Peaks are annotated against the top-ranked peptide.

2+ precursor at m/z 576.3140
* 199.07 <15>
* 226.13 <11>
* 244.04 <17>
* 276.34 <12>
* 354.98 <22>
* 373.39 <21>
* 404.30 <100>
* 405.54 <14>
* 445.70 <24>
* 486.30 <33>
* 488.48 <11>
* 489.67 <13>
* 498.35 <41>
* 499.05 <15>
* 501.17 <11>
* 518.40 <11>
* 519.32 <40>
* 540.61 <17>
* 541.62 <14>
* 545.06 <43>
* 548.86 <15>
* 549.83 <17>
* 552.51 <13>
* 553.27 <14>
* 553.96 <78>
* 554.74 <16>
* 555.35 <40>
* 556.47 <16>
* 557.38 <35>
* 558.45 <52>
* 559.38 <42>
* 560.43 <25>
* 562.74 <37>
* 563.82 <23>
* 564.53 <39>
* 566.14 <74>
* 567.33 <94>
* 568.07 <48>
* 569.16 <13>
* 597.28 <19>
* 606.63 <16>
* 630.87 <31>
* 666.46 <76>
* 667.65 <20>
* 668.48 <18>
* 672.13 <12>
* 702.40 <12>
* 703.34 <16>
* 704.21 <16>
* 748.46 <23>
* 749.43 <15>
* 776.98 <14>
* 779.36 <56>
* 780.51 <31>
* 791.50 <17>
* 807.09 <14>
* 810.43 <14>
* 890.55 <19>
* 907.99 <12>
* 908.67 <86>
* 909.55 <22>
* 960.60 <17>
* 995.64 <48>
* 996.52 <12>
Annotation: 226.13 = b2-H2O+; 276.34 = y2+; 404.30 = y3+; 486.30 = b4+; 498.35 = y8++; 519.32 = y4+; 567.33 = p-H2O++; 666.46 = y5+; 667.65 = y5+ iso1; 748.46 = b6+; 779.36 = y6+; 780.51 = y6+ iso1; 890.55 = y7-H2O+; 908.67 = y7+; 909.55 = y7+ iso1; 960.60 = b8-NH3+; 995.64 = y8+; 996.52 = y8+ iso1
Sequence: [Carbamidomethyl]-VSELFDKTR (prob. 85%)
Modifications: carbamidomethylation on the N-terminus
Theoretical neutral mass: 1150.5982 Da
Intensity explained: 41%
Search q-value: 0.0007
Protein: Sorting nexin-6 (Snx6, Q6P8X1)
Protein positions: 270-278
Protein's organism: Mus musculus
Measured neutral mass: 1150.613 Da

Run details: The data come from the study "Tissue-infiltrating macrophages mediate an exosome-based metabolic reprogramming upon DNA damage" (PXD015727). The sample comes from Mus musculus. Recorded for this sample: run type: fraction series; material: bone marrow-derived macrophage conditioned medium; medium: serum-free medium; time: 24 hours culture; extract: SDS-PAGE gel slices, in-gel trypsin digest. Cleavage enzyme: trypsin. The experiment used LTQ Orbitrap as its mass spectrometer. Low-resolution MS/MS; allow 0.5 m/z on fragment masses.